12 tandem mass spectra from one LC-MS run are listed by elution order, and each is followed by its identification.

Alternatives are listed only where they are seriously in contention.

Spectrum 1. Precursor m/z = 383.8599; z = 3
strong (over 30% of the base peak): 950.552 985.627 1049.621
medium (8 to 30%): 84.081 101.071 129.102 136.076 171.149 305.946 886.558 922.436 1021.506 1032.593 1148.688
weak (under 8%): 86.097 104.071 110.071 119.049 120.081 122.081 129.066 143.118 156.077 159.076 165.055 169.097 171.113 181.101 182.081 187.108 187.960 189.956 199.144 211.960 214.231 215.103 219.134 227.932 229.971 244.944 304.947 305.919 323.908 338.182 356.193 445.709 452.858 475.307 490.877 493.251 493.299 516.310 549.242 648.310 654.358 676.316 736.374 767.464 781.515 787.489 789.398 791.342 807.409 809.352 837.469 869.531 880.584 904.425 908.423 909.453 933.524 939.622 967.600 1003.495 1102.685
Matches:
1. GAVDADKHHSL - near certain
Modifications: none; Molecular formula: C48H76N16O17; Calculated mass: 1148.5574 Da; From protein: Protein disulfide-isomerase A6 (PDIA6, Q15084)
Ions assigned:
* 219.134 = y2
* 356.193 = y3
* 493.251 = y4
* 736.374 = y6
* 807.409 = y7
* 922.436 = y8
* 1021.506 = y9
* 129.066 = b2
* 338.182 = y3-H2O
* 789.398 = y7-H2O
* 904.425 = y8-H2O
* 1003.495 = y9-H2O
* 101.071 = a2
* 84.081 = K-NH3 immonium
* 86.097 = L/I immonium
* 110.071 = H immonium
Probable co-eluting peptide: VVIRQRKSY (3+), giving y1 182.081, b2 199.144, y6 837.469, b7 880.584, y7 950.552, y8 1049.621

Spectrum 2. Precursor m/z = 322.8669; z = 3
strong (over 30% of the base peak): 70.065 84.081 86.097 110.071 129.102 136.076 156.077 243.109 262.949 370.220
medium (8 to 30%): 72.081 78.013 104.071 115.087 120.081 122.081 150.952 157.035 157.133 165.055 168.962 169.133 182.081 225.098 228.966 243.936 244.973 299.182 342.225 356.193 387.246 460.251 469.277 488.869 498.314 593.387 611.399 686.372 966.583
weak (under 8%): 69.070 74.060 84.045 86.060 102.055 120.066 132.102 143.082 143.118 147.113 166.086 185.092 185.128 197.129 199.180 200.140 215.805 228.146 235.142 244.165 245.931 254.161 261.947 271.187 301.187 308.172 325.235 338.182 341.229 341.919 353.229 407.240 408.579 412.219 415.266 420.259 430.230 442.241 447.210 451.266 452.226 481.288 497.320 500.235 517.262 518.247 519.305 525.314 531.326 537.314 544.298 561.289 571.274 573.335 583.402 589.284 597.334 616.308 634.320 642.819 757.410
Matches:
1. RAAAKLLSH - near certain
Modifications: none; Molecular formula: C42H75N15O11; Calculated mass: 965.5770 Da; From protein: Protein phosphatase 1 regulatory inhibitor subunit 16B (PPP1R16B, Q96T49)
Ions assigned:
* 156.077 = y1
* 243.109 = y2
* 356.193 = y3
* 469.277 = y4
* 235.142 = y4^2+
* 228.146 = b2
* 299.182 = b3
* 370.220 = b4
* 498.314 = b5
* 611.399 = b6
* 225.098 = y2-H2O
* 338.182 = y3-H2O
* 451.266 = y4-H2O
* 481.288 = b5-NH3
* 593.387 = b6-H2O
* 271.187 = a3
* 342.225 = a4
* 583.402 = a6
* 966.583 = parent
* 84.081 = K-NH3 immonium
* 86.097 = L/I immonium
* 110.071 = H immonium

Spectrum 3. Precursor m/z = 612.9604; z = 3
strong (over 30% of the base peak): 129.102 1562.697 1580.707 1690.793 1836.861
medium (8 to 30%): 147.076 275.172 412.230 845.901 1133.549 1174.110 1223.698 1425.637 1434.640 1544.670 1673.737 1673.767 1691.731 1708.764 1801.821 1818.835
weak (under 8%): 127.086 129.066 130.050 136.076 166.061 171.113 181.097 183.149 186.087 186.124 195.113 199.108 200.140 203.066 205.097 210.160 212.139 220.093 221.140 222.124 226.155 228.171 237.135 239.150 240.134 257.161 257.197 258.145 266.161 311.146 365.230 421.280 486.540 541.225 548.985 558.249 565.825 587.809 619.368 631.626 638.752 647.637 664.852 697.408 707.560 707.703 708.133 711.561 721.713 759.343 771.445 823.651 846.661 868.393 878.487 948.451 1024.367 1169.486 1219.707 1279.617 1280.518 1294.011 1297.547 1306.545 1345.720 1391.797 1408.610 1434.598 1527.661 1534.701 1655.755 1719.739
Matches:
1. KQGEDFSRTFNDHKQ - near certain
Modifications: none; Molecular formula: C78H117N25O27; Calculated mass: 1835.8551 Da; From protein: Golgi integral membrane protein 4 (GOLIM4, O00461)
Ions assigned:
* 147.076 = y1
* 275.172 = y2
* 412.230 = y3
* 1279.617 = y10
* 1580.707 = y13
* 1708.764 = y14
* 257.161 = b2
* 558.249 = b5
* 948.451 = b8
* 1425.637 = b12
* 1562.697 = b13
* 1690.793 = b14
* 845.901 = b14^2+
* 129.066 = y1-H2O
* 130.050 = y1-NH3
* 258.145 = y2-NH3
* 1691.731 = y14-NH3
* 239.150 = b2-H2O
* 240.134 = b2-NH3
* 541.225 = b5-NH3
* 1408.610 = b12-NH3
* 1673.767 = b14-NH3
* 1534.701 = a13
* 1836.861 = parent
* 186.087 = QG internal
* 266.161 = HK internal

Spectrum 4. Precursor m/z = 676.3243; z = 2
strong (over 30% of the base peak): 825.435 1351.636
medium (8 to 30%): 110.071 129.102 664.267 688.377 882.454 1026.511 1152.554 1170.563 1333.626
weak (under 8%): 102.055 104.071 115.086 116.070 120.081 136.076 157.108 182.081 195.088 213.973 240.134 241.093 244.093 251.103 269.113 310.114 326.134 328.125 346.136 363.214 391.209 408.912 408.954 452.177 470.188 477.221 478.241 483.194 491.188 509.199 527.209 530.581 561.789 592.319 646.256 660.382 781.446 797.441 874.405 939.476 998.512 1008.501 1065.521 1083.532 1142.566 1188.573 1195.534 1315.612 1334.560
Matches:
1. RAYSPLHGGSGSY - near certain
Modifications: none; Molecular formula: C59H86N18O19; Calculated mass: 1350.6317 Da; From protein: Store-operated calcium entry-associated regulatory factor (SARAF, Q96BY9)
Ions assigned:
* 182.081 = y1
* 269.113 = y2
* 326.134 = y3
* 470.188 = y5
* 527.209 = y6
* 664.267 = y7
* 874.405 = y9
* 1195.534 = y12
* 391.209 = b3
* 478.241 = b4
* 688.377 = b6
* 825.435 = b7
* 882.454 = b8
* 939.476 = b9
* 1026.511 = b10
* 1083.532 = b11
* 1170.563 = b12
* 251.103 = y2-H2O
* 452.177 = y5-H2O
* 509.199 = y6-H2O
* 646.256 = y7-H2O
* 1008.501 = b10-H2O
* 1065.521 = b11-H2O
* 1152.554 = b12-H2O
* 363.214 = a3
* 660.382 = a6
* 797.441 = a7
* 998.512 = a10
* 1142.566 = a12
* 1351.636 = parent
* 195.088 = HG internal
* 110.071 = H immonium
* 136.076 = Y immonium

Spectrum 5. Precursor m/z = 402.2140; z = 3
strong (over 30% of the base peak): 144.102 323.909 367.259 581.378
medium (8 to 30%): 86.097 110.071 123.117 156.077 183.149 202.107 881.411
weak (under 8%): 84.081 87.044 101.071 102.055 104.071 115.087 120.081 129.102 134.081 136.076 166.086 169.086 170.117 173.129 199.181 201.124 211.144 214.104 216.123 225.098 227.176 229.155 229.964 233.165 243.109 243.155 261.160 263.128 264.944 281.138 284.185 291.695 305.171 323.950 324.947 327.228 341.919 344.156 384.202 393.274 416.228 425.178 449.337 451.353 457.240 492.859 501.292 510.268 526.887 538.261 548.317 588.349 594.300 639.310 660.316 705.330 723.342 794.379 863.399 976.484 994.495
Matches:
1. PIISAEHLTSH - near certain
Modifications: none; Molecular formula: C53H85N15O17; Calculated mass: 1203.6248 Da; From protein: Muscleblind-like protein 1 (MBNL1, Q9NR56)
Ions assigned:
* 156.077 = y1
* 243.109 = y2
* 344.156 = y3
* 457.240 = y4
* 594.300 = y5
* 723.342 = y6
* 794.379 = y7
* 881.411 = y8
* 994.495 = y9
* 211.144 = b2
* 225.098 = y2-H2O
* 705.330 = y6-H2O
* 863.399 = y8-H2O
* 976.484 = y9-H2O
* 183.149 = a2
* 86.097 = L/I immonium
* 102.055 = E immonium
* 110.071 = H immonium

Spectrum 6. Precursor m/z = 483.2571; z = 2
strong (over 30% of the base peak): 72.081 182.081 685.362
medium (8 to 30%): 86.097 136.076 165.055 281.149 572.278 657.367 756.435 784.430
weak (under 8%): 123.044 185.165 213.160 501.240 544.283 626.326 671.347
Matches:
1. SARDAALVY - near certain
Modifications: none; Molecular formula: C42H68N12O14; Calculated mass: 964.4978 Da; From protein: Sterol regulatory element-binding protein 1 (SREBF1, P36956)
Ions assigned:
* 182.081 = y1
* 281.149 = y2
* 501.240 = b5
* 572.278 = b6
* 685.362 = b7
* 784.430 = b8
* 544.283 = a6
* 657.367 = a7
* 756.435 = a8
* 185.165 = LV-CO internal
* 213.160 = LV internal
* 72.081 = V immonium
* 86.097 = L/I immonium
* 136.076 = Y immonium

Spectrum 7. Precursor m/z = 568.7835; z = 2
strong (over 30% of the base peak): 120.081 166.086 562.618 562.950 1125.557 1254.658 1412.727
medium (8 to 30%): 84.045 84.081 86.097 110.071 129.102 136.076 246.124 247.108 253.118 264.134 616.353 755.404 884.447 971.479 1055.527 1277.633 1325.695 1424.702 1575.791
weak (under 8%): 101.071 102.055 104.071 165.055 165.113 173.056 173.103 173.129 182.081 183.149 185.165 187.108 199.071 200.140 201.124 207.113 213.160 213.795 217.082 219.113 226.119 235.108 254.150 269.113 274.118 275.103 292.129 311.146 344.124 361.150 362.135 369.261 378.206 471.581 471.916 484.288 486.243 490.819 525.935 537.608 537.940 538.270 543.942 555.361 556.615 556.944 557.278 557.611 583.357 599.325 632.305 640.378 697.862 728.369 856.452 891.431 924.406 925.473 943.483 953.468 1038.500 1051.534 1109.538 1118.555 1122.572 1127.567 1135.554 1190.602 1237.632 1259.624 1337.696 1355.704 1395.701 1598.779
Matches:
1. VIRDVGDESF - near certain
Modifications: none; Molecular formula: C49H77N13O18; Calculated mass: 1135.5510 Da; From protein: Proprotein convertase subtilisin/kexin type 7 (PCSK7, Q16549)
Ions assigned:
* 166.086 = y1
* 253.118 = y2
* 924.406 = y8
* 213.160 = b2
* 369.261 = b3
* 484.288 = b4
* 583.357 = b5
* 640.378 = b6
* 755.404 = b7
* 378.206 = b7^2+
* 884.447 = b8
* 971.479 = b9
* 486.243 = b9^2+
* 235.108 = y2-H2O
* 953.468 = b9-H2O
* 185.165 = a2
* 555.361 = a5
* 856.452 = a8
* 943.483 = a9
* 84.045 = E-H2O immonium
* 86.097 = L/I immonium
* 102.055 = E immonium
* 120.081 = F immonium

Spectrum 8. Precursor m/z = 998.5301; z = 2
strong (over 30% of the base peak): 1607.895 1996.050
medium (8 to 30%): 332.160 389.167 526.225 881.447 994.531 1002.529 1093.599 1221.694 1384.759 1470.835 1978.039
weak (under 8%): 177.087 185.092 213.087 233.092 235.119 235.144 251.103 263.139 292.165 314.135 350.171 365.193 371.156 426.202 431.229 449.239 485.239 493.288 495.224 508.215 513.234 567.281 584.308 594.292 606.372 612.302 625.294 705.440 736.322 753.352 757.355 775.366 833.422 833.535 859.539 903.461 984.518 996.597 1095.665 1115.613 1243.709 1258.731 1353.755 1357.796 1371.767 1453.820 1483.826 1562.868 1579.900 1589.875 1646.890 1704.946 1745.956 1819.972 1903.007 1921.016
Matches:
1. YSVYVYKVLKQVHPDTG - near certain
Modifications: none; Molecular formula: C94H142N22O26; Calculated mass: 1995.0466 Da
Ions assigned:
* 177.087 = y2
* 389.167 = y4
* 526.225 = y5
* 625.294 = y6
* 753.352 = y7
* 881.447 = y8
* 994.531 = y9
* 1093.599 = y10
* 1221.694 = y11
* 1384.759 = y12
* 1483.826 = y13
* 1646.890 = y14
* 1745.956 = y15
* 251.103 = b2
* 350.171 = b3
* 513.234 = b4
* 612.302 = b5
* 775.366 = b6
* 903.461 = b7
* 1002.529 = b8
* 1115.613 = b9
* 1243.709 = b10
* 1371.767 = b11
* 1470.835 = b12
* 1607.895 = b13
* 1704.946 = b14
* 1819.972 = b15
* 1921.016 = b16
* 371.156 = y4-H2O
* 508.215 = y5-H2O
* 736.322 = y7-NH3
* 233.092 = b2-H2O
* 332.160 = b3-H2O
* 495.224 = b4-H2O
* 594.292 = b5-H2O
* 757.355 = b6-H2O
* 984.518 = b8-H2O
* 1353.755 = b11-H2O
* 1453.820 = b12-NH3
* 1589.875 = b13-H2O
* 1903.007 = b16-H2O
* 485.239 = a4
* 584.308 = a5
* 1579.900 = a13
* 1996.050 = parent
* 185.092 = PD-CO internal
* 213.087 = PD internal
* 235.119 = HP internal
* 235.144 = VY-CO internal
* 263.139 = VY internal
* 292.165 = YK internal
* 314.135 = PDT internal
* 365.193 = QVH internal
* 426.202 = YVY internal
* 449.239 = SVYV internal
* 493.288 = KQVH internal

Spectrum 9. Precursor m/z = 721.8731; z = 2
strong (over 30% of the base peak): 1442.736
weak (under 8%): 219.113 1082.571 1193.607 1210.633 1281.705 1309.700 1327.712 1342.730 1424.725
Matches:
1. SYTRFSLARQVD - very likely
Modifications: none; Molecular formula: C63H99N19O20; Calculated mass: 1441.7314 Da; From protein: Transferrin receptor protein 1 (TFRC, P02786)
Ions assigned:
* 1082.571 = b9
* 1210.633 = b10
* 1309.700 = b11
* 1193.607 = b10-NH3
* 1281.705 = a11
* 1442.736 = parent

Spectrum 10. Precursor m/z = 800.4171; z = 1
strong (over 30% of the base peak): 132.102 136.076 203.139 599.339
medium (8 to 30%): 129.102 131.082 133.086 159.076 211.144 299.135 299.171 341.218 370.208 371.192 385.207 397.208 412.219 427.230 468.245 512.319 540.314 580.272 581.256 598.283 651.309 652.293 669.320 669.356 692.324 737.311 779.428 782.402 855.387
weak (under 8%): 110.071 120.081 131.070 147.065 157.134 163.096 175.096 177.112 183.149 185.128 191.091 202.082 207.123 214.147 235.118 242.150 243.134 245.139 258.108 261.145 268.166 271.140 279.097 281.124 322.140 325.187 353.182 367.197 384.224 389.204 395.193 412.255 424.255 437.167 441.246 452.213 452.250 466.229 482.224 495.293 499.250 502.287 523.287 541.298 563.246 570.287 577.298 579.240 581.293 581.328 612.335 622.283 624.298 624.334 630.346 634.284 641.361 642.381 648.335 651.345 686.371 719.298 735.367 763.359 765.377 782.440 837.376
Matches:
1. NSPLGEAL - near certain
Modifications: none; Molecular formula: C34H57N9O13; Calculated mass: 799.4076 Da; From protein: OCIA domain-containing protein 1 (OCIAD1, Q9NX40)
Ions assigned:
* 132.102 = y1
* 203.139 = y2
* 389.204 = y4
* 502.287 = y5
* 599.339 = y6
* 686.371 = y7
* 202.082 = b2
* 299.135 = b3
* 412.219 = b4
* 598.283 = b6
* 669.320 = b7
* 185.128 = y2-H2O
* 371.192 = y4-H2O
* 581.328 = y6-H2O
* 395.193 = b4-NH3
* 452.213 = b5-NH3
* 580.272 = b6-H2O
* 581.256 = b6-NH3
* 651.309 = b7-H2O
* 652.293 = b7-NH3
* 271.140 = a3
* 384.224 = a4
* 570.287 = a6
* 782.402 = parent-H2O
* 258.108 = GEA internal
* 268.166 = PLG internal
* 397.208 = PLGE internal
* 468.245 = PLGEA internal

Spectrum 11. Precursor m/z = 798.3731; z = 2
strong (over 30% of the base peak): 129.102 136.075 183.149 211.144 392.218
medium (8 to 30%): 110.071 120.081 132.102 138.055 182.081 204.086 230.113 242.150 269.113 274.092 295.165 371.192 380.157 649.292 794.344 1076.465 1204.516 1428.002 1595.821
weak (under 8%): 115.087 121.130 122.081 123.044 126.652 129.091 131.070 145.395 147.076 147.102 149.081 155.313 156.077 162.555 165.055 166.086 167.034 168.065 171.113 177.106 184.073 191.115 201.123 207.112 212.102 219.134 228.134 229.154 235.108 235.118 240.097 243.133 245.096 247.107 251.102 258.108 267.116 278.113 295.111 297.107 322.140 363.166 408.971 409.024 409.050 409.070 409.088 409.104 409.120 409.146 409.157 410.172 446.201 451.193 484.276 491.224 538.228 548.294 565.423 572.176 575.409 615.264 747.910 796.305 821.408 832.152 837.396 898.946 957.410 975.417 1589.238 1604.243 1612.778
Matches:
1. YAQQGTYYTQPLY - near certain
Modifications: none; Molecular formula: C75H102N16O23; Calculated mass: 1594.7304 Da; From protein: Myelin-associated neurite-outgrowth inhibitor (FAM168B, A1KXE4)
Ions assigned:
* 182.081 = y1
* 295.165 = y2
* 392.218 = y3
* 235.108 = b2
* 363.166 = b3
* 491.224 = b4
* 649.292 = b6
* 975.417 = b8
* 1076.465 = b9
* 1204.516 = b10
* 794.344 = b7-H2O
* 957.410 = b8-H2O
* 207.112 = a2
* 322.140 = GTY internal
* 136.075 = Y immonium

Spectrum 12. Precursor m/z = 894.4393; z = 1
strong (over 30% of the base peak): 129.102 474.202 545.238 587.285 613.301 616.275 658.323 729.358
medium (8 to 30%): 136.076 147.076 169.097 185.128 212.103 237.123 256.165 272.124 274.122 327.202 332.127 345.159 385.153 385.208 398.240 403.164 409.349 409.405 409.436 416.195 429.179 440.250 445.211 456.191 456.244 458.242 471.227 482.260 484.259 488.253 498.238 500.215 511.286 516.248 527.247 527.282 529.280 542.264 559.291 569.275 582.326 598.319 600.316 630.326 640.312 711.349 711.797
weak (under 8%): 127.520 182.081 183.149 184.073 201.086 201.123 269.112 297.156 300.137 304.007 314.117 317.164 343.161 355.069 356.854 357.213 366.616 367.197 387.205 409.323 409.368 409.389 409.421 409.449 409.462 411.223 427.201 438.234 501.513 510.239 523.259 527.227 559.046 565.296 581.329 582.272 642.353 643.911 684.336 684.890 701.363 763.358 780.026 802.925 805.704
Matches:
1. LAAEMAAAF - near certain
Modifications: none; Molecular formula: C40H63N9O12S; Calculated mass: 893.4317 Da; From protein: Splicing factor 3B subunit 3 (SF3B3, Q15393)
Ions assigned:
* 237.123 = y2
* 510.239 = y5
* 185.128 = b2
* 256.165 = b3
* 385.208 = b4
* 516.248 = b5
* 587.285 = b6
* 658.323 = b7
* 729.358 = b8
* 367.197 = b4-H2O
* 498.238 = b5-H2O
* 569.275 = b6-H2O
* 640.312 = b7-H2O
* 711.349 = b8-H2O
* 357.213 = a4
* 488.253 = a5
* 559.291 = a6
* 630.326 = a7
* 701.363 = a8
* 272.124 = AAE internal
* 274.122 = MAA internal
* 314.117 = AEM-H2O internal
* 332.127 = AEM internal
* 345.159 = MAAA internal
* 403.164 = AAEM internal

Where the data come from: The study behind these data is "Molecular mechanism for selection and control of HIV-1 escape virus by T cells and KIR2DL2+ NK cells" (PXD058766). The study's record names Homo sapiens and Human immunodeficiency virus 1. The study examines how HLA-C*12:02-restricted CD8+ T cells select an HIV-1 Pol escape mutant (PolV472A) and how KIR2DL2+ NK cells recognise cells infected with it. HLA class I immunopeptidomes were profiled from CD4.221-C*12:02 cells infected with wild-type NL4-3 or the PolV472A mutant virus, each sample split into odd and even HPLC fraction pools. Recorded for this sample: strain: CD4.221-C*12:02; material: B lymphoblastoid cells; treatment: HIV-1 NL4-3 PolV472A infection; genotype: virus Pol V472A mutant; time: 3 days post infection; extract: HLA class I peptides (W6/32 immunoprecipitation); fraction: odd fraction pool. Which protease was used? None; the peptides were measured undigested. Acquired on Q Exactive HF.